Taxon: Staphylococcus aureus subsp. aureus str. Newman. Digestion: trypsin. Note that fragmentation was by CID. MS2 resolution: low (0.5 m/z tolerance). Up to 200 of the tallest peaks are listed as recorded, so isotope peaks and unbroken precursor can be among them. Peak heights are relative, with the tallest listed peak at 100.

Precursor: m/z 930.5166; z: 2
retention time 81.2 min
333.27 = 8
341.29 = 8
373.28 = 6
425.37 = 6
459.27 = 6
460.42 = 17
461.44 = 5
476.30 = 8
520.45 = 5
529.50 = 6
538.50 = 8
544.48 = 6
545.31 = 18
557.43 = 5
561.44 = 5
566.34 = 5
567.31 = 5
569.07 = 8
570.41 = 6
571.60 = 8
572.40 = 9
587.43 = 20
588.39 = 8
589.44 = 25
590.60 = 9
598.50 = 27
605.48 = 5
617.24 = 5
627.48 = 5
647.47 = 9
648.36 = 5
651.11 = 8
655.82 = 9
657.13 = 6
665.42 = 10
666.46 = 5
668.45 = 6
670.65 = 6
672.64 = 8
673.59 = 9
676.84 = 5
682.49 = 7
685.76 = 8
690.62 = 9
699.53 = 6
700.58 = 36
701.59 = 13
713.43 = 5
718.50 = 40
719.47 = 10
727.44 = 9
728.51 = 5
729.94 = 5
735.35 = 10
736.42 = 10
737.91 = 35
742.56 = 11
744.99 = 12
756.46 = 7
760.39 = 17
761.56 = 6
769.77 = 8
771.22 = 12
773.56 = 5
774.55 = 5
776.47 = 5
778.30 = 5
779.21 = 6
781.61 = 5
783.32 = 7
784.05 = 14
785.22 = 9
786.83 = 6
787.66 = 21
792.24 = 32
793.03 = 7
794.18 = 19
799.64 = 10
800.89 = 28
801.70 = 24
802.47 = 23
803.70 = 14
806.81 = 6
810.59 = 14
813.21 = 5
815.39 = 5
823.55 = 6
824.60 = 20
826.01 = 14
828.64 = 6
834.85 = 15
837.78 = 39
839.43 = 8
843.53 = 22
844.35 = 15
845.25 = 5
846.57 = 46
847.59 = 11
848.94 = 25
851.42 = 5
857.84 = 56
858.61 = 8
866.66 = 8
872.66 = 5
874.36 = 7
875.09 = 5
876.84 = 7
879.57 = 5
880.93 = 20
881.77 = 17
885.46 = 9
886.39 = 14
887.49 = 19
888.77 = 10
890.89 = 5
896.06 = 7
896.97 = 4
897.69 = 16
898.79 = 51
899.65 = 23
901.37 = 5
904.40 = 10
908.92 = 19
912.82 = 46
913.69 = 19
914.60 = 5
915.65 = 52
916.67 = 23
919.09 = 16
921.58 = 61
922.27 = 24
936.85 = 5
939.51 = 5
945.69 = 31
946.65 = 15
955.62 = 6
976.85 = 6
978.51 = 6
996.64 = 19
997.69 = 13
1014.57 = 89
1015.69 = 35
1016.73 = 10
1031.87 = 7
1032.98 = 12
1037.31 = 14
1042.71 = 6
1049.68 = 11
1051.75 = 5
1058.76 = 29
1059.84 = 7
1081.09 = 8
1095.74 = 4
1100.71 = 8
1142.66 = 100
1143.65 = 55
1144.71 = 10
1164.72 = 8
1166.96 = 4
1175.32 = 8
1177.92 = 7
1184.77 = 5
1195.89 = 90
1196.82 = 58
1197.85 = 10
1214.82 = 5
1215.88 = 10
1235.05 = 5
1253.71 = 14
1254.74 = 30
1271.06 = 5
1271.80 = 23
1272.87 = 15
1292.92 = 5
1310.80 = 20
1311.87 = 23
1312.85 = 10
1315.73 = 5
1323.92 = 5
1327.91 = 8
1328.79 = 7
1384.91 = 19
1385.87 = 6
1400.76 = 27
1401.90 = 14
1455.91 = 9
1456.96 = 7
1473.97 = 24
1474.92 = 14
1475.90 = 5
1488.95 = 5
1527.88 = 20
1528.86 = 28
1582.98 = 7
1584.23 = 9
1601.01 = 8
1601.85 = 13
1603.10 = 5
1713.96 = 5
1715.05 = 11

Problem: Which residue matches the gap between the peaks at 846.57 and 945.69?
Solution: Here the gap is 99.12, a match for valine (V) with its residue mass of 99.07.

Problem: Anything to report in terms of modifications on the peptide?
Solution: Negative.

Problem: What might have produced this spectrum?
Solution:
#1 VSSIYDHLVKEESLIK (confidence 0.90)

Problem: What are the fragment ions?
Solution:
373.28,y3
460.42,y4
461.44,y4 isotope
572.40,y5-17
589.44,y5
590.60,y5 isotope
598.50,y10^2+
665.42,b6
666.46,b6 isotope
718.50,y6
719.47,y6 isotope
794.18,y13^2+
802.47,b7
837.78,y14^2+
846.57,y7
847.59,y7 isotope
857.84,b15^2+
915.65,b8
916.67,b8 isotope
921.58,parent-18^2+
945.69,y8
946.65,y8 isotope
996.64,b9-18
997.69,b9-18 isotope
1014.57,b9
1015.69,b9 isotope
1058.76,y9
1059.84,y9 isotope
1142.66,b10
1143.65,b10 isotope
1195.89,y10
1196.82,y10 isotope
1253.71,b11-18
1254.74,b11-17
1271.80,b11
1272.87,b11 isotope
1310.80,y11
1400.76,b12
1401.90,b12 isotope
1455.91,y12-18
1456.96,y12-18 isotope
1473.97,y12
1474.92,y12 isotope
1582.98,b14-18
1601.01,b14
1713.96,b15